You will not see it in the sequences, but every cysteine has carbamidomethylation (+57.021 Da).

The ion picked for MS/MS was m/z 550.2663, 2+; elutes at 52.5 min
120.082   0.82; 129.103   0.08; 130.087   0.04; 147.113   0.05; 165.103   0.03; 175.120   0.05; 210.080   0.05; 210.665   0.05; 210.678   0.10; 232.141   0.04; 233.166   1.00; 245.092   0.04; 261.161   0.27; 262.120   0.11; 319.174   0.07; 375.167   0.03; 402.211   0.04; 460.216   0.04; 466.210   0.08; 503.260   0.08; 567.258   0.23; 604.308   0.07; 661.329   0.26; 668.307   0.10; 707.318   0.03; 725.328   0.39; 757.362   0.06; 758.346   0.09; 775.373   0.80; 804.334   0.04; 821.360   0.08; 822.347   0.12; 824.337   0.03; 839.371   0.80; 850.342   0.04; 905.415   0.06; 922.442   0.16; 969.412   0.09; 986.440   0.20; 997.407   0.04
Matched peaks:
120.082 → immonium F
175.120 → y1
232.141 → y2
233.166 → a2
261.161 → b2
262.120 → internal FN
319.174 → y3
402.211 → y4-CH4SO
466.210 → y4
503.260 → y5-CH4SO
567.258 → y5
604.308 → y6-CH4SO
661.329 → y7-CH4SO
668.307 → y6
707.318 → y7-H2O
725.328 → y7
775.373 → y8-CH4SO
821.360 → y8-H2O
822.347 → y8-NH3
839.371 → y8
922.442 → y9-CH4SO
969.412 → y9-NH3
986.440 → y9
Hits:
  IFNGTTM[+15.9949]SGR: almost certain, 99%
Modified residues: oxidation on M7
Formula: C45H74N14O16S
Precursor mass error: +4.8 ppm
Intensity explained: 87%
Bonds covered: 9 of 9
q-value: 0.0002
Organism: Drosophila melanogaster
Order not fixed by the main ion series: none

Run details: The material is from Drosophila melanogaster. enzyme=trypsin. Peptide fragmentation: HCD.